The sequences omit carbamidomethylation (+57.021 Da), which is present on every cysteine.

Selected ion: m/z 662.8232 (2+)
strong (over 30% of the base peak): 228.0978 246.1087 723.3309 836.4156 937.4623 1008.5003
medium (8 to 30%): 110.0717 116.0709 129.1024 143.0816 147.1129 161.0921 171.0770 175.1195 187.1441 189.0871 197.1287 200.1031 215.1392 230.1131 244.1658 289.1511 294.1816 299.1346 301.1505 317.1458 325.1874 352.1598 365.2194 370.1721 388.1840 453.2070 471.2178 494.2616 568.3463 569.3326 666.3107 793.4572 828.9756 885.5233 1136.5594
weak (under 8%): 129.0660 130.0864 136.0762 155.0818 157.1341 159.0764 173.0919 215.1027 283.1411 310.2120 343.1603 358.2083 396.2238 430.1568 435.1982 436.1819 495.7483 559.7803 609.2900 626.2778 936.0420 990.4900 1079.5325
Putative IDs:
1) STGAATLGGDEAFK [0.99]
Formula: C56H89N15O22 | Calculated monoisotopic mass: 1323.6307 Da | Intensity explained: 78% | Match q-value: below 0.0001 | From protein: Alanine--tRNA ligase (alaS, Q0RF65) | Protein positions: 376-389 | Protein's organism: Frankia alni
Matched peaks:
ion	m/z
int GA	129.07
y1-H2O	129.10
y1-NH3	130.09
int AA	143.08
y1	147.11
int AT-H2O	155.08
int TG	159.08
a2	161.09
b2-H2O	171.08
int AT	173.09
int TL-CO	187.14
b2	189.09
int TL-H2O	197.13
int GAA	200.10
int TL	215.14
b3-H2O	228.10
int TGA	230.11
b3	246.11
a4	289.15
y2	294.18
b4-H2O	299.13
int TGAA	301.15
b4	317.15
int LGGD	343.16
y3	365.22
b5-H2O	370.17
b5	388.18
b6-H2O	471.22
y4	494.26
y10-H2O++	495.75
y12-H2O++	559.78
y5	609.29
y6	666.31
y7	723.33
y8	836.42
y9	937.46
y10-H2O	990.49
y10	1008.50
y11	1079.53
y12	1136.56

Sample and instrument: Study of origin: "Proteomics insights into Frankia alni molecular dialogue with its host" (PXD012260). Taxonomy: Frankia alni ACN14a. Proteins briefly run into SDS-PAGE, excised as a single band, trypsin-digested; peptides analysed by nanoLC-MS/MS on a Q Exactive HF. The sample: strain: ACN14a. The protease used was trypsin.